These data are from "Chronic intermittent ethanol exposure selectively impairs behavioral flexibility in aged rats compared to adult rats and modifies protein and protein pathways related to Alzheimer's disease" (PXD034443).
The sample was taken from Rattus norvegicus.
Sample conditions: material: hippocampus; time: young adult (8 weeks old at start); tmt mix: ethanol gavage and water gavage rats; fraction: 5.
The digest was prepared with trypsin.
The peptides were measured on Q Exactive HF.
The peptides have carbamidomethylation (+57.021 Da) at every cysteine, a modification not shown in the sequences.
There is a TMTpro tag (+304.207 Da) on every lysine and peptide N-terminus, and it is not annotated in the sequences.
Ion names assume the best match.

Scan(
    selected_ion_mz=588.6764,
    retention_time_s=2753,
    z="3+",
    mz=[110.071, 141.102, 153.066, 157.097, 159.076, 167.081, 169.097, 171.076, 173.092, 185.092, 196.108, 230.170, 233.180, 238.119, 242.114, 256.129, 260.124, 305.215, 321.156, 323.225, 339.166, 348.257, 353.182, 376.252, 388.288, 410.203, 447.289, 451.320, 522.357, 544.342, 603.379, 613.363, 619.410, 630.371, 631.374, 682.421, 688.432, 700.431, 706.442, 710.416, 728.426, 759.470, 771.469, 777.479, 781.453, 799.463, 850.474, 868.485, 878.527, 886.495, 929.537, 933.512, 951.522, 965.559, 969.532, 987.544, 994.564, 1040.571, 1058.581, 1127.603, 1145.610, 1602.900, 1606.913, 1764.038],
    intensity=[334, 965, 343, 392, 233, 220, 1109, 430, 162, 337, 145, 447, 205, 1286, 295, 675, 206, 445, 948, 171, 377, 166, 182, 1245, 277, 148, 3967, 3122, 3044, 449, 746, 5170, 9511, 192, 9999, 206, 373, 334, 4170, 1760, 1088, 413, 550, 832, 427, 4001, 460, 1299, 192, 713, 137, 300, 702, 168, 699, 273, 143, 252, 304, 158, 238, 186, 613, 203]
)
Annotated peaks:
631.374	b4
619.410	y3
613.363	b4-H2O
706.442	y4
799.463	b6
447.289	b2
451.320	y1
522.357	y2
710.416	b5-H2O
868.485	b7-H2O
238.119	internal-APS-H2O
376.252	b1
169.097	internal-AP
728.426	b5
141.102	internal-AP-CO
777.479	y5
603.379	a4
886.495	b7
969.532	b8-H2O
256.129	internal-APS
771.469	a6
544.342	b3
305.215	tag ion
781.453	b6-H2O
759.470	y5-H2O
157.097	internal-PS-CO
688.432	y4-H2O
185.092	internal-PS
700.431	a5
1058.581	b9
242.114	internal-AST-H2O
987.544	b8
1040.571	b9-H2O
1145.610	b10
159.076	internal-AS
167.081	internal-PS-H2O
260.124	internal-AST
878.527	y6
353.182	internal-APSP
965.559	y7
348.257	a1
173.092	internal-TA
1127.603	b10-H2O
Possible identities: {"AAPSPASTASPAK": "99%"}
Modifications: only the fixed ones | Elemental formula: C65[13C]14H132N16[15N]4O24 | Calculated mass: 1763.0074 Da | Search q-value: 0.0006 | Source protein: Clathrin coat assembly protein AP180 (Snap91, Q05140) | Location: 637-649 | Organism: Rattus norvegicus | Observed mass: 1763.007 Da | Termini: one end was not made by the enzyme